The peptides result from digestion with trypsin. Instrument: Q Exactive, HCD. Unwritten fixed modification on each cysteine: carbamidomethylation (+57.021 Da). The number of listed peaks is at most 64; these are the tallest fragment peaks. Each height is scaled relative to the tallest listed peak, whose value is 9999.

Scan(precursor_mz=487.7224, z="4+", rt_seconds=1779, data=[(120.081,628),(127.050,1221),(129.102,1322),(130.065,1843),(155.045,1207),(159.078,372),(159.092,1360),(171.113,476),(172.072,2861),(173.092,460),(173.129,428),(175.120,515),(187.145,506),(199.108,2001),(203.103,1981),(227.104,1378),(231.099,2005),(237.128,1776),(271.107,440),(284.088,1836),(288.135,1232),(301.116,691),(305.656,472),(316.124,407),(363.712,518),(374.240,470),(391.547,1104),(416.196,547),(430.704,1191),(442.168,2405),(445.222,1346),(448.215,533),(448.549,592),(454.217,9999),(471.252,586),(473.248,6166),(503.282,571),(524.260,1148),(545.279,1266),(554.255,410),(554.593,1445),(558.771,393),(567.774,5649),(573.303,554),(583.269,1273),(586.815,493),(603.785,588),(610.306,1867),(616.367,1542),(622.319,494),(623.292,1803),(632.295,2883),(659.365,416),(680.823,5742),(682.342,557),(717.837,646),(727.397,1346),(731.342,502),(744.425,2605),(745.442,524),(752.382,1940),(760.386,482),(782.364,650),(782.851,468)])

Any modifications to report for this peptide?
None to report.

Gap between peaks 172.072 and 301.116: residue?
The gap amounts to 129.044; the matching residue is glutamate (E) at residue mass 129.043.

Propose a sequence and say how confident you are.
GNEWTPESGTHAAHPNSR, probability 99%

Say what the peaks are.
{"b2-NH3": 155.045, "int. GT": 159.078, "Imm-W": 159.092, "int. TP-CO": 171.113, "b2": 172.072, "y1": 175.120, "int. TP": 199.108, "int. PE": 227.104, "y4^2": 237.128, "b3-NH3": 284.088, "int. WT": 288.135, "b3": 301.116, "y5^2": 305.656, "y8^2": 445.222, "y13^3": 454.217, "y4": 473.248, "y10^2": 524.260, "y11-H2O^2": 558.771, "y11^2": 567.774, "y5": 610.306, "y12-H2O^2": 623.292, "y12^2": 632.295, "y13^2": 680.823, "y14^2": 731.342, "y7": 752.382}

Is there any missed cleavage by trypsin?
Zero missed sites.